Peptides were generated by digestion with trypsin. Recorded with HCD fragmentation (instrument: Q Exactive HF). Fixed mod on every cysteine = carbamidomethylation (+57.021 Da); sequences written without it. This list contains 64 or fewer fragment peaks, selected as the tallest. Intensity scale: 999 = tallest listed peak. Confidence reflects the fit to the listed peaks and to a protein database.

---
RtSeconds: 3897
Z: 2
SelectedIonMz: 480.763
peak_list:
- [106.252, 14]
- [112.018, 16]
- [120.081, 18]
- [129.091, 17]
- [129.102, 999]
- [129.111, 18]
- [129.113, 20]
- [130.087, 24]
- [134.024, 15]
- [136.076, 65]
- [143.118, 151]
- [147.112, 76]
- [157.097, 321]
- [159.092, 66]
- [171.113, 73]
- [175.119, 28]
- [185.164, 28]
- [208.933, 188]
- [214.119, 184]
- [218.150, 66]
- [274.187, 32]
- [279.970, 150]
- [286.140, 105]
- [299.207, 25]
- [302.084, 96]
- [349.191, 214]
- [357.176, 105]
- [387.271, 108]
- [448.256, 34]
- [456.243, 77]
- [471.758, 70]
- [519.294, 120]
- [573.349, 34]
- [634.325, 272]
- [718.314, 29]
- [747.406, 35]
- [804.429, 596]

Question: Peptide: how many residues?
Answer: A total of 10 residues.

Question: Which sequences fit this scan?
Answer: GVGLDAVMAK
Estimated confidence: very strong, 99%

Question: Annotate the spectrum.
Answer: a2 = 129.102, y1-NH3 = 130.087, int. GL-CO = 143.118, y1 = 147.112, b2 = 157.097, int. GL = 171.113, b3 = 214.119, y2 = 218.150, int. GLD = 286.140, y3 = 349.191, int. GLDA = 357.176, y4 = 448.256, p-H2O²⁺ = 471.758, y5 = 519.294, y6 = 634.325, y7 = 747.406, y8 = 804.429